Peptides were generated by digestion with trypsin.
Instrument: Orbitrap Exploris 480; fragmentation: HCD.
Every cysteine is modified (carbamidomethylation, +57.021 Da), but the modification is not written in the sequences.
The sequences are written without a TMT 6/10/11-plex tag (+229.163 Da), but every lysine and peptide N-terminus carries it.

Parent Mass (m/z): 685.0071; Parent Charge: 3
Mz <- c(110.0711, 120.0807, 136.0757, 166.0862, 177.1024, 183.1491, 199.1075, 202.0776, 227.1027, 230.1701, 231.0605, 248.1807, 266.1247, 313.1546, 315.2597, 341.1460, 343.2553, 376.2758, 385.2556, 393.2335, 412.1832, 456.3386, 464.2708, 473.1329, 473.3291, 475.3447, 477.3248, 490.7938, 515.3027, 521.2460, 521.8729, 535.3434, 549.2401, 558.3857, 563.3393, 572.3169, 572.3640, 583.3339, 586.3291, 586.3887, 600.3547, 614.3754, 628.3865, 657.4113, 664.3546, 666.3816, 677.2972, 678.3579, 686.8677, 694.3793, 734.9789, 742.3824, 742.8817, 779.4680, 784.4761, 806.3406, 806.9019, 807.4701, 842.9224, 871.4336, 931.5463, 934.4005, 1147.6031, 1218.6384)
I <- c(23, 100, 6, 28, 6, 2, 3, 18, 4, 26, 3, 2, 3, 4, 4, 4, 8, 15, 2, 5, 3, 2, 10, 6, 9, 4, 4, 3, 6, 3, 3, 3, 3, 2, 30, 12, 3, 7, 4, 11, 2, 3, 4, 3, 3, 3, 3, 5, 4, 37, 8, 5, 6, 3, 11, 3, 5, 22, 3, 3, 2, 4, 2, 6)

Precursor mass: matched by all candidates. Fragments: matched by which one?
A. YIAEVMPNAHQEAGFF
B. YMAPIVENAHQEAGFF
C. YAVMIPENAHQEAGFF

Which one? C, YAVMIPENAHQEAGFF. A count of matched b and y ions gives 8 for A, 8 for B and 12 for C.

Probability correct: 99%
Interpreted peaks: immonium H at 110.0711, immonium F at 120.0807, immonium Y at 136.0757, y1 at 166.0862, PE-CO internal at 199.1075, PE internal at 227.1027, cleaved tag at 230.1701, HQ internal at 266.1247, y2 at 313.1546, PEN internal at 341.1460, b1 at 393.2335, PENA internal at 412.1832, b2 at 464.2708, a3 at 535.3434, PENAH internal at 549.2401, b3 at 563.3393, a4 at 666.3816, PENAHQ internal at 677.2972, b10++ at 678.3579, b4 at 694.3793, b11++ at 742.3824, b11++ isotope at 742.8817, a5 at 779.4680, b12++ at 806.9019, b5 at 807.4701, b8 at 1147.6031, b9 at 1218.6384